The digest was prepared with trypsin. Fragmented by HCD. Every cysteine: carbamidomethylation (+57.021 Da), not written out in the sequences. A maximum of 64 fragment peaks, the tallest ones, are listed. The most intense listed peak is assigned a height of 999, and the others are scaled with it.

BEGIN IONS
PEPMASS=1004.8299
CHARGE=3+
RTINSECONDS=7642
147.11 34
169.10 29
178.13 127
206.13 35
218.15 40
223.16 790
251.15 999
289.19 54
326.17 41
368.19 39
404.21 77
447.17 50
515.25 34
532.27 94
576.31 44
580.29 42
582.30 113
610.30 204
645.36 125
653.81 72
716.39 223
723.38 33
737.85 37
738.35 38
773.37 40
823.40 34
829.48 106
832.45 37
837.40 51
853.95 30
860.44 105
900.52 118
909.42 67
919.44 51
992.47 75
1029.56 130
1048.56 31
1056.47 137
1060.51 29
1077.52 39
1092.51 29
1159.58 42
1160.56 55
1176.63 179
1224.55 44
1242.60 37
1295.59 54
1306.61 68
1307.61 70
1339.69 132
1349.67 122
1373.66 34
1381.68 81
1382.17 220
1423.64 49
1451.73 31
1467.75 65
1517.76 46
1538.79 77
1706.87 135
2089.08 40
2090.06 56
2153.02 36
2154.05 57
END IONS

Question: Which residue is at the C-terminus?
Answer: K, lysine.

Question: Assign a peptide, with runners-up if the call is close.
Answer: HLPLDFHPMAM(ox)PAAQYFEAIALQDAAK (near certain, 98%)

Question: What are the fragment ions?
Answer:
147.11 y1
169.10 internal-PA
218.15 y2
223.16 a2
251.15 b2
289.19 y3
326.17 internal-PLD
368.19 internal-PAAQ
404.21 y4
447.17 internal-PMAM(ox)
515.25 y5-NH3
532.27 y5
576.31 b5
580.29 b10^2
610.30 internal-PLDFH
645.36 y6
653.81 b11^2
716.39 y7
723.38 b6
737.85 b13^2
738.35 b13^2 iso1
773.37 b14^2
829.48 y8
832.45 a7
837.40 b15^2
853.95 y16^2
860.44 b7
900.52 y9
992.47 b17^2
1029.56 y10
1092.51 b19^2
1159.58 b10
1176.63 y11
1242.60 b11-CH4SO
1306.61 b11
1307.61 b11 iso1
1339.69 y12
1349.67 y25-CH4SO^2
1381.68 y25^2
1382.17 y25^2 iso1
1467.75 y13
1538.79 y14
1706.87 y16
2153.02 y20

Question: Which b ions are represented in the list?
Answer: b2, b5, b6, b7, b10, b11, b13, b14, b15, b17 and b19.